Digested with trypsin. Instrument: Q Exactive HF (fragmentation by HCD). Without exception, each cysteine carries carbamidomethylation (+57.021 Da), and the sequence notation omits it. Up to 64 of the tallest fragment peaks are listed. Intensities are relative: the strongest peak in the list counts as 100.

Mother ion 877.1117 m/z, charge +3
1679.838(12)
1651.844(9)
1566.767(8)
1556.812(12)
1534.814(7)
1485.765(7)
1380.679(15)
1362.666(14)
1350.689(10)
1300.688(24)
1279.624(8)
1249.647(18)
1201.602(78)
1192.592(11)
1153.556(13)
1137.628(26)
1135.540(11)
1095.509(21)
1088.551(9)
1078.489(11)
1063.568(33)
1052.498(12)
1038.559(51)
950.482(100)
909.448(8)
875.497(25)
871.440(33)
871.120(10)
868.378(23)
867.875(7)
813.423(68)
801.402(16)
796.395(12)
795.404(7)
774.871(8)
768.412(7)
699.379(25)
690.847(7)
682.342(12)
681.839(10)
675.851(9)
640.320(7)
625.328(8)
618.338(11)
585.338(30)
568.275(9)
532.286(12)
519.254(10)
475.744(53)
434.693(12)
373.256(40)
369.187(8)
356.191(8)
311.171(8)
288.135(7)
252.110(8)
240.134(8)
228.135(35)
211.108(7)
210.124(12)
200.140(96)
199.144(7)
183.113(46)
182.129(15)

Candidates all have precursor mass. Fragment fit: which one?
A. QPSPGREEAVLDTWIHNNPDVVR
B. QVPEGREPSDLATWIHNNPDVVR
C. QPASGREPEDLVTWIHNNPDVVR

QVPEGREPSDLATWIHNNPDVVR, listed as B. Matched b and y ion counts: 18 for A, 24 for B and 18 for C.

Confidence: 99%
Peaks accounted for:
  200.140 a2
  210.124 b2-H2O
  211.108 b2-NH3
  228.135 b2
  252.110 int(HN)
  288.135 int(TW)
  373.256 y3
  475.744 y8++
  532.286 y9++
  585.338 y5
  625.328 y10++
  640.320 b12++
  675.851 y11++
  681.839 b13-H2O++
  682.342 b13-H2O++ isotope
  690.847 b13++
  699.379 y6
  774.871 b14-H2O++
  796.395 b7
  801.402 y21+++
  813.423 y7
  871.440 precursor-NH3+++
  950.482 y8
  1063.568 y9
  1078.489 b10-NH3
  1088.551 y19++
  1095.509 b10
  1192.592 y21-H2O++
  1201.602 y21++
  1249.647 y10
  1279.624 b12
  1350.689 y11
  1362.666 b13-H2O
  1380.679 b13
  1534.814 y13
  1566.767 b14
  1651.844 a15
  1679.838 b15
Probably co-isolated: VVAGGAYVYGTVTAATVR, charge 2, m/z 877.98; its peaks: b2 199.144, y9 875.497, y10 1038.559, y11 1137.628, y12 1300.688, y15 1485.765, y16 1556.812